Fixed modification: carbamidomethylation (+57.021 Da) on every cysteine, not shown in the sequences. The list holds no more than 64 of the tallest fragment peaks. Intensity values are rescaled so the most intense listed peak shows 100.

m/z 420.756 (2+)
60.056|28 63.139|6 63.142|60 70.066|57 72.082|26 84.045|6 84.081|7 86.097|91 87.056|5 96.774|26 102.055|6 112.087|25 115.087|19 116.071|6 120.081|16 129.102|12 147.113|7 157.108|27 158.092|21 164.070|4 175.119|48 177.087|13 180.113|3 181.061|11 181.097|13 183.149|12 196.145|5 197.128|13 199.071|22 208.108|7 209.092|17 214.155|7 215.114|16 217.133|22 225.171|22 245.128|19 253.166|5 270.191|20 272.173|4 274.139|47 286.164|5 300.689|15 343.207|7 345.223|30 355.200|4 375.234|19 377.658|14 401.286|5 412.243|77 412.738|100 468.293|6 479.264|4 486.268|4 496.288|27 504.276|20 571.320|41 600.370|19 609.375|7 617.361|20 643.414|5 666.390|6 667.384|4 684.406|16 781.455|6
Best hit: RLPELGR
How sure: 98%
Other candidates: n/a
Chemical formula: C36H65N13O10; Calculated mass: 839.4977 Da; Cleavages seen: 5 of 6; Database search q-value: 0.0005; Order not fixed by the main ion series: P3-E4
Ions assigned:
m/z 86.097: L/I immonium
m/z 412.243: parent-NH3(2+)
m/z 70.066: P immonium
m/z 175.119: y1
m/z 571.320: y5
m/z 345.223: y3
m/z 496.288: b4
m/z 157.108: y1-H2O
m/z 112.087: R-NH3 immonium
m/z 158.092: y1-NH3
m/z 270.191: b2
m/z 215.114: y2-NH3
m/z 684.406: y6
m/z 609.375: b5
m/z 468.293: a4
m/z 84.045: E-H2O immonium
m/z 102.055: E immonium
m/z 666.390: b6
m/z 286.164: y5(2+)
m/z 253.166: b2-NH3
m/z 479.264: b4-NH3
m/z 667.384: y6-NH3

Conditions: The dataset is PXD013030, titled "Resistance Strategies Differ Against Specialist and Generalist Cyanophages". The sample: organism: Synechococcus; treatment: cyanophage infection. Enzyme: trypsin. Mass spectrometer: Q Exactive. Fragmentation method: HCD.